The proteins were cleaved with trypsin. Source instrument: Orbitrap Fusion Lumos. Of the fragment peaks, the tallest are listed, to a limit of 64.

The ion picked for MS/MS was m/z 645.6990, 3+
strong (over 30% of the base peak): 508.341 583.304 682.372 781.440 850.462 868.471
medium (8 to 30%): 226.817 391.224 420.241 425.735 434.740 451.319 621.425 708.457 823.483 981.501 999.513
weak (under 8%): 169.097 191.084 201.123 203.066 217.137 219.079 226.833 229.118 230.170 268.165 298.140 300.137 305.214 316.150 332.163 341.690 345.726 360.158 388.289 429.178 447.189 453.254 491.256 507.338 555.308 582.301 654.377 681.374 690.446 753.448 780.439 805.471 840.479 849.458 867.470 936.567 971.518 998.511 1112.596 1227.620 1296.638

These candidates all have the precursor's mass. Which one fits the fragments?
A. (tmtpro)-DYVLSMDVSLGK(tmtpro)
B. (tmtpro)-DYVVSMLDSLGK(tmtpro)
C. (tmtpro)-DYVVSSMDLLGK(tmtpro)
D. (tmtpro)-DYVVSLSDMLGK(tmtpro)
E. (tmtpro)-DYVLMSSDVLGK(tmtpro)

Select B ((tmtpro)-DYVVSMLDSLGK(tmtpro)).

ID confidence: 99%
Interpreted peaks:
- 508.341: y2
- 682.372: b3
- 850.462: b5-H2O
- 868.471: b5
- 781.440: b4
- 583.304: b2
- 451.319: y1
- 621.425: y3
- 823.483: y5
- 999.513: b6
- 981.501: b6-H2O
- 708.457: y4
- 420.241: b1
- 654.377: a3
- 298.140: internal-LDS-H2O
- 219.079: internal-SM
- 1296.638: b9-H2O
- 191.084: internal-SM-CO
- 360.158: internal-MLD
- 936.567: y6
- 316.150: internal-LDS
- 447.189: internal-SMLD
- 305.214: cleaved tag
- 805.471: y5-H2O
- 229.118: internal-LD
- 971.518: a6
- 1112.596: b7
- 1227.620: b8
- 332.163: internal-SML
- 555.308: a2
- 203.066: internal-DS
- 753.448: a4
- 840.479: a5
- 201.123: internal-SL
- 690.446: y4-H2O
- 345.726: y4-H2O²⁺